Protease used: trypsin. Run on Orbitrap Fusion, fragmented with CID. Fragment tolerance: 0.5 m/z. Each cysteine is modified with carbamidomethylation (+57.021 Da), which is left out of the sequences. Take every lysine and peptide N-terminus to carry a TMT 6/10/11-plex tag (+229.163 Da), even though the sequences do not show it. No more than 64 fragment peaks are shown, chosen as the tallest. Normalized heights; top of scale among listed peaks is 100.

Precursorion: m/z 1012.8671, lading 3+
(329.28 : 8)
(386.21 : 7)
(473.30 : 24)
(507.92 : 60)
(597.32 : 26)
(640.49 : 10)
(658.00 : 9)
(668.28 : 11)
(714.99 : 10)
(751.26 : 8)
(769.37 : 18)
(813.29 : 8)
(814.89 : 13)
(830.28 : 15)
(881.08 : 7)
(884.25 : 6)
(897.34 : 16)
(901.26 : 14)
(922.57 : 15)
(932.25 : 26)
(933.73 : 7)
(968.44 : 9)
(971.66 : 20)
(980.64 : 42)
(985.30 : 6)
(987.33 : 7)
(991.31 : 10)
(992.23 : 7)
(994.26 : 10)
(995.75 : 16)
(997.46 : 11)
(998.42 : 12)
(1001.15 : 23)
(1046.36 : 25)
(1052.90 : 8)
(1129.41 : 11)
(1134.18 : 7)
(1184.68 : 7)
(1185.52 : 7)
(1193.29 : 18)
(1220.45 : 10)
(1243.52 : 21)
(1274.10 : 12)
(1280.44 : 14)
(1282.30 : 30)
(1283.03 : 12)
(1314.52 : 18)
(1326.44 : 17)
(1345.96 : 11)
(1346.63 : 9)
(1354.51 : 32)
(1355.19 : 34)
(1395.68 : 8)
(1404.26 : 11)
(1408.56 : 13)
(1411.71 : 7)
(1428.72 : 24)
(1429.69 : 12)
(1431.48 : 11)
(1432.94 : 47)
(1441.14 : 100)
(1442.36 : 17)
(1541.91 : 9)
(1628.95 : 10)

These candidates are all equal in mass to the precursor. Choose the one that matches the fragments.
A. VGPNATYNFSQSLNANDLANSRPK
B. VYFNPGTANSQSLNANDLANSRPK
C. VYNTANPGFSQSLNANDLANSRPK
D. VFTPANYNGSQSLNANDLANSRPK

Candidate A, VGPNATYNFSQSLNANDLANSRPK.

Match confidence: 0.99
Fragment assignments: 329.28 [b1] | 386.21 [b2] | 473.30 [y2] | 507.92 [y7²⁺] | 597.32 [b4 or b9²⁺] | 668.28 [b5] | 714.99 [y11²⁺] | 751.26 [b6-H2O] | 769.37 [b6] | 813.29 [y5-NH3] | 814.89 [y13²⁺] | 830.28 [y5] | 897.34 [b15²⁺] | 901.26 [y6] | 922.57 [y15²⁺] | 932.25 [b7] | 995.75 [y16²⁺] | 997.46 [y7-NH3] | 1046.36 [b8] | 1052.90 [y17²⁺] | 1129.41 [y8] | 1193.29 [b9] | 1220.45 [y20²⁺] | 1243.52 [y9] | 1280.44 [b10] | 1282.30 [b22²⁺] | 1314.52 [y10] | 1326.44 [y22²⁺] | 1354.51 [y23²⁺] | 1408.56 [b11] | 1411.71 [y11-NH3] | 1428.72 [y11] | 1429.69 [y11 M+1] | 1541.91 [y12] | 1628.95 [y13]